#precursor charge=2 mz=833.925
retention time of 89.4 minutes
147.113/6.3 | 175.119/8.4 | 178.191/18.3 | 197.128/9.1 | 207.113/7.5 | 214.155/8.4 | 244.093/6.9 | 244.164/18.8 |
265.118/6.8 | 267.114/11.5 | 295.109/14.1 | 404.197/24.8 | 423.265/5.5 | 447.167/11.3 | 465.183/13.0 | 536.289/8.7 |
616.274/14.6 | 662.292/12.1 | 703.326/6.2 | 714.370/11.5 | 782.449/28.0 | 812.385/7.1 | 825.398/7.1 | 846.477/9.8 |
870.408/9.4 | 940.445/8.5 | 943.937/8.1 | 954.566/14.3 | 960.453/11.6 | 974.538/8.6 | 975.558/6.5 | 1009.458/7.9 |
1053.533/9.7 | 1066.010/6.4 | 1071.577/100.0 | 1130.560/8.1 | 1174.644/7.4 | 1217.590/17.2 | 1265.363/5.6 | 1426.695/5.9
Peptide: MYSTIPQASALDLTR, probability 90%
Formula: C72H119N19O24S; Monoisotopic mass: 1665.8396 Da; Bonds covered: 5 of 14; Protein match: Importin-13 (IPO13, O94829); Location: 734-748; Species: Homo sapiens; Residues the ladder does not order: M1-Y2, S3-I5, A8-T14
Peaks accounted for:
147.113/6.3 [?] | 175.119/8.4 [y1+] | 178.191/18.3 [?] | 197.128/9.1 [?] | 207.113/7.5 [?] | 214.155/8.4 [?] | 244.093/6.9 [?] | 244.164/18.8 [?] |
265.118/6.8 [?] | 267.114/11.5 [a2+] | 295.109/14.1 [b2+] | 404.197/24.8 [?] | 423.265/5.5 [?] | 447.167/11.3 [?] | 465.183/13.0 [b4-H2O+] | 536.289/8.7 [y10++] |
616.274/14.6 [?] | 662.292/12.1 [?] | 703.326/6.2 [?] | 714.370/11.5 [?] | 782.449/28.0 [?] | 812.385/7.1 [?] | 825.398/7.1 [parent-NH3++] | 846.477/9.8 [y8+] |
870.408/9.4 [?] | 940.445/8.5 [?] | 943.937/8.1 [?] | 954.566/14.3 [?] | 960.453/11.6 [?] | 974.538/8.6 [y9+] | 975.558/6.5 [?] | 1009.458/7.9 [?] |
1053.533/9.7 [?] | 1066.010/6.4 [?] | 1071.577/100.0 [y10+] | 1130.560/8.1 [?] | 1174.644/7.4 [?] | 1217.590/17.2 [?] | 1265.363/5.6 [?] | 1426.695/5.9 [?]

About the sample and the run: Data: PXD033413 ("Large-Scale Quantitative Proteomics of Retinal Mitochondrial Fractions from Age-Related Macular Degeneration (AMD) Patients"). The analysed material came from Homo sapiens. Peptides were generated by digestion with trypsin. Instrument | Orbitrap Fusion Lumos.